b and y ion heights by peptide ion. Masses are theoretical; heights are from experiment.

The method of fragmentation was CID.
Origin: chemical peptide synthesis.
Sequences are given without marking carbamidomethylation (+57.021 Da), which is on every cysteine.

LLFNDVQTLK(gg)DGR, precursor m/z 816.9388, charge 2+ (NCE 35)
1458.759|3 = b12
1406.702|10 = y11
1401.737|15 = b11
1286.710|18 = b10
1259.634|17 = y10
1145.591|23 = y9
1044.572|16 = b9
1030.564|35 = y8
931.496|86 = y7
830.441|8 = b7
803.437|57 = y6
760.397|28 = y12^2
729.883|4 = b12^2
703.855|100 = y11^2
702.382|43 = b6
701.372|6 = b11^2
643.859|5 = b10^2
630.321|11 = y10^2
603.314|17 = b5
589.305|68 = y4
573.299|6 = y9^2
488.287|4 = b4
374.244|6 = b3
347.167|21 = y3
232.140|6 = y2

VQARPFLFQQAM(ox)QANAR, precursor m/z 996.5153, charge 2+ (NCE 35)
1817.911|29 = b16
1746.874|3 = b15
1632.832|13 = b14
1561.794|19 = b13
1537.758|87 = y13
1433.736|10 = b12
1293.637|23 = y11
1286.700|42 = b11
1215.663|45 = b10
1180.553|19 = y10
1087.605|19 = b9
1033.484|13 = y9
959.546|94 = b8
946.981|100 = y16^2
909.459|32 = b16^2
905.426|29 = y8
882.952|29 = y15^2
873.941|10 = b15^2
847.433|16 = y14^2
816.919|10 = b14^2
812.478|35 = b7
781.401|3 = b13^2
777.367|23 = y7
769.383|19 = y13^2
720.856|10 = y12^2
717.372|3 = b12^2
706.330|6 = y6
699.394|16 = b6
647.322|10 = y11^2
643.854|6 = b11^2
608.335|10 = b10^2
559.295|16 = y5
552.325|6 = b5
455.272|65 = b4
431.236|6 = y4
360.199|6 = y3

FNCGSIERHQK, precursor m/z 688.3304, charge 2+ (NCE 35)
1229.548|7 = b10
1228.585|1 = y10
1114.542|10 = y9
1101.489|39 = b9
964.431|24 = b8
954.512|21 = y8
897.490|8 = y7
810.458|11 = y6
808.329|8 = b7
697.374|11 = y5
679.287|100 = b6
614.796|89 = y10^2
568.331|39 = y4
566.203|4 = b5
557.775|35 = y9^2
551.248|18 = b9^2
422.149|7 = b3
412.230|10 = y3
275.171|7 = y2
262.119|6 = b2

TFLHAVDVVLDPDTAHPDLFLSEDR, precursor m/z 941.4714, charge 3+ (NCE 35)
1612.760|6 = y14
1594.811|3 = b15
1422.726|2 = b13
1400.680|2 = y12
1324.648|4 = b24^2
1307.699|1 = b12
1299.633|1 = y11
1287.645|2 = y23^2
1231.103|5 = y22^2
1228.596|6 = y10
1210.647|29 = b11
1202.613|1 = b22^2
1162.574|30 = y21^2
1159.097|2 = b21^2
1127.055|33 = y20^2
1102.555|2 = b20^2
1095.620|7 = b10
1091.537|35 = y9
1077.521|31 = y19^2
1029.021|3 = b19^2
1020.008|18 = y18^2
994.484|2 = y8
982.536|10 = b9
970.473|18 = y17^2
920.939|9 = y16^2
914.965|4 = b17^2
883.467|12 = b8
879.457|6 = y7
866.439|10 = b16^2
864.397|15 = y15^2
806.884|100 = y14^2
797.909|4 = b15^2
784.399|12 = b7
766.373|3 = y6
762.391|2 = b14^2
758.357|2 = y13^2
711.867|2 = b13^2
700.844|10 = y12^2
669.372|9 = b6
654.353|2 = b12^2
650.320|1 = y11^2
619.305|3 = y5
614.801|2 = y10^2
605.827|2 = b11^2
570.303|16 = b5
546.272|1 = y9^2
506.221|2 = y4
499.266|4 = b4

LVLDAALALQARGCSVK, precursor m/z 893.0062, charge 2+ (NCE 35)
1638.900|19 = b16
1572.853|5 = y15
1539.831|11 = b15
1459.769|9 = y14
1452.799|12 = b14
1344.742|12 = y13
1292.769|6 = b13
1273.704|32 = y12
1235.747|25 = b12
1202.667|51 = y11
1089.583|100 = y10
1079.646|6 = b11
1018.546|77 = y9
1008.609|8 = b10
905.462|44 = y8
880.550|9 = b9
836.464|16 = y16^2
819.953|7 = b16^2
786.930|72 = y15^2
777.404|50 = y7
770.419|4 = b15^2
767.466|24 = b8
730.388|21 = y14^2
706.366|19 = y6
696.429|14 = b7
672.874|86 = y13^2
646.888|5 = b13^2
637.356|12 = y12^2
618.377|11 = b12^2
601.837|6 = y11^2
583.345|22 = b6
550.265|20 = y5
545.295|7 = y10^2
512.308|7 = b5
509.777|4 = y9^2
493.244|3 = y4
441.271|8 = b4
333.213|4 = y3
326.244|4 = b3

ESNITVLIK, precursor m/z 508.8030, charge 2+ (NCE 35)
870.493|6 = b8
800.524|3 = y7
757.409|6 = b7
686.481|6 = y6
573.397|100 = y5
472.349|15 = y4
444.209|9 = b4
400.766|3 = y7^2
373.281|15 = y3
331.125|24 = b3
260.197|6 = y2
147.113|3 = y1

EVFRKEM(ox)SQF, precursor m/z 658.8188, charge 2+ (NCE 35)
1088.519|11 = y8
1023.493|15 = b8
941.451|11 = y7
936.461|48 = b7
789.425|44 = b6
785.350|15 = y6
594.298|52 = y9^2
576.279|100 = b9^2
544.763|96 = y8^2
532.288|37 = b4
528.212|15 = y4
512.250|41 = b8^2
471.229|15 = y7^2
468.734|7 = b7^2
381.177|15 = y3
294.145|11 = y2
229.118|11 = b2

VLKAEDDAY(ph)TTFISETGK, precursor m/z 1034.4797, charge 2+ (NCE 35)
1921.847|1 = b17
1864.825|2 = b16
1855.800|2 = y16
1763.778|7 = b15
1727.705|34 = y15
1656.668|7 = y14
1634.735|5 = b14
1547.703|31 = b13
1527.625|18 = y13
1434.619|12 = b12
1412.598|63 = y12
1297.571|42 = y11
1287.550|11 = b11
1226.534|25 = y10
1186.503|7 = b10
1085.455|14 = b9
983.504|38 = y9
961.427|18 = b17^2
932.916|16 = b16^2
928.404|100 = y16^2
882.457|18 = y8
864.356|15 = y15^2
842.425|12 = b8
781.409|24 = y7
774.355|16 = b13^2
771.388|17 = b7
764.316|9 = y13^2
717.813|12 = b12^2
706.803|2 = y12^2
656.361|38 = b6
649.289|3 = y11^2
644.279|2 = b11^2
634.341|24 = y6
613.771|2 = y10^2
593.755|3 = b10^2
543.231|3 = b9^2
541.334|14 = b5
521.257|38 = y5
434.225|7 = y4
412.292|9 = b4
341.255|6 = b3
305.182|7 = y3

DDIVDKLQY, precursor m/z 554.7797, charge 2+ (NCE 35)
927.478|100 = b8
878.498|10 = y7
799.420|20 = b7
765.414|89 = y6
686.336|6 = b6
666.346|64 = y5
464.243|56 = b8^2
443.214|32 = b4
439.753|18 = y7^2
423.224|6 = y3
400.213|1 = b7^2
344.145|50 = b3
343.671|2 = b6^2
310.140|12 = y2
231.061|9 = b2
182.081|31 = y1

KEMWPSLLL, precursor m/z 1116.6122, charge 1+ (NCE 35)
985.518|100 = b8
872.433|44 = b7
859.475|6 = y7
759.349|4 = b6
728.434|18 = y6
672.317|3 = b5
575.265|22 = b4
542.355|28 = y5